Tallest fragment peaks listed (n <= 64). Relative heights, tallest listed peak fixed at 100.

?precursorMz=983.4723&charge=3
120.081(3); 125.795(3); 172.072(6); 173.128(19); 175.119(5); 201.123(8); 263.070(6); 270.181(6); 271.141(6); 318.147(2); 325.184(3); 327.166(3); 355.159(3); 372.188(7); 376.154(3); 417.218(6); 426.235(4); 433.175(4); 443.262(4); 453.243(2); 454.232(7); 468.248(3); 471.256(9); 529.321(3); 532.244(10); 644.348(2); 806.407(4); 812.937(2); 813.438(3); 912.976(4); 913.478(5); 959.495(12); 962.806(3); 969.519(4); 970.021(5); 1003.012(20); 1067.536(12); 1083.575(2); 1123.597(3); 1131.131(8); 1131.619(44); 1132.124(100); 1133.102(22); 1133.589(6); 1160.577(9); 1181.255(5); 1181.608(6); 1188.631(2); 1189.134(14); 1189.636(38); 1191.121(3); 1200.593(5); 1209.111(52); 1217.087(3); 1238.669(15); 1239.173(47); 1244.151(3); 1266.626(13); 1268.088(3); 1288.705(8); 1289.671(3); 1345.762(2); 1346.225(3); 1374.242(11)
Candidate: VGLM(ox)DPWESPYYIILNANPDDRTPR
Chance of being right: 90%
Elemental formula: C132H198N34O41S; Calculated monoisotopic mass: 2947.4174 Da; Error: -7.6 ppm; Bonds covered: 10 of 24; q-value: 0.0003; Protein's organism: Akkermansia muciniphila; Measured neutral mass: 2947.395 Da; Order not shown by the fragments: V1-L3, P10-D20, R22-P24
Identified fragments:
m/z 175.119: y1
m/z 529.321: y4
m/z 644.348: y5
m/z 959.495: y16²⁺
m/z 1003.012: y17²⁺
m/z 1067.536: y18²⁺
m/z 1160.577: y19²⁺
m/z 1209.111: y20²⁺
m/z 1266.626: y21²⁺
m/z 270.181: b3
m/z 417.218: b4
m/z 532.244: b5
m/z 1200.593: y20-NH3²⁺
m/z 468.248: b5-CH4SO
m/z 318.147: GLM(ox) internal
m/z 376.154: LM(ox)D internal
m/z 433.175: GLM(ox)D internal

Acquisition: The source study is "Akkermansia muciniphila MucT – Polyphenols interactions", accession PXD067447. Material from Akkermansia muciniphila ATCC BAA-835 was analysed. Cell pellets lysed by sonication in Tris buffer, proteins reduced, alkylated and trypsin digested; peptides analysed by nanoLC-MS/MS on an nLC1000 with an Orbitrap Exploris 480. The proteins underwent trypsin digestion. MS2 spectra: HCD, acquired on Orbitrap Exploris 480.